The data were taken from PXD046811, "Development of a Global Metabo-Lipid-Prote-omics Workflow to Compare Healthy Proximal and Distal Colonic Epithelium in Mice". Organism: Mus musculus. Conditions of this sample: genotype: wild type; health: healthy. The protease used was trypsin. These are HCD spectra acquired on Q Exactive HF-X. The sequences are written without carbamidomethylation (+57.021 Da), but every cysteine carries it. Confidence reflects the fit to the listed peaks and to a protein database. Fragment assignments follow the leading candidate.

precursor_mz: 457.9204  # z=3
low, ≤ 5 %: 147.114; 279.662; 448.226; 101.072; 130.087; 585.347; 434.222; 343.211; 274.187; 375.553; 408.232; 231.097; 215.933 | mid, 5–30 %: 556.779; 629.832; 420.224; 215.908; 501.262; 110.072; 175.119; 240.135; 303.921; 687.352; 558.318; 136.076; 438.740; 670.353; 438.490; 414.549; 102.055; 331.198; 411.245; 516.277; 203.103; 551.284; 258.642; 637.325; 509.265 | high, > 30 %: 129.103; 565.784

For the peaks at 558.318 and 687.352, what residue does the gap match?
A residue mass of 129.043, that of glutamate (E), matches the observed gap of 129.034.

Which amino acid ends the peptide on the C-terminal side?
The residue is arginine (R).

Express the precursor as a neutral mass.
1370.739 Da, which is the difference m/z − 1.00728 multiplied by 3.

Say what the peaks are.
175.119 y1 +R
274.187 y2 +V
411.245 y3 +H
558.318 y4 +F
279.662 y4++
687.352 y5 +E
408.232 y6++ +K
501.262 y8++ +GE
565.784 y9++ +E
629.832 y10++ +K
420.224 y10+++
556.779 y9-H2O++
102.055 imm E
110.072 imm H

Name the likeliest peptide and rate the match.
IKEGEKEFHVR (99%)